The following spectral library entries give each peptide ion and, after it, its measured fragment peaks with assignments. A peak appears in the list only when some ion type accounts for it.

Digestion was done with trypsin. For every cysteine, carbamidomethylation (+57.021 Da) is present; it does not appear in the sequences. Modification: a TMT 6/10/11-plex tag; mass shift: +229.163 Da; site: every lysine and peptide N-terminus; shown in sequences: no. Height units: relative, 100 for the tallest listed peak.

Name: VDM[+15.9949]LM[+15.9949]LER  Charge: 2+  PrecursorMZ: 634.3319
-----
158.0923;6% y1-NH3
175.1172;37% y1
230.1693;21% intact tag
287.1344;2% y2-NH3
301.2431;4% a1
304.1589;2% y2
416.2701;4% a2
417.2442;2% y3
444.2620;6% b2
591.2976;2% b3
602.3310;100% p-CH4SO++
613.3617;3% y5-CH4SO
625.3237;2% p-H2O++
640.3856;3% b4-CH4SO
676.3842;2% a4
677.3640;2% y5
704.3828;2% b4
760.4017;3% y6-CH4SO
787.4197;4% b5-CH4SO
875.4304;3% y7-CH4SO
900.5071;2% b6-CH4SO
1029.5398;1% b7-CH4SO
-----
Estimated probability: 99%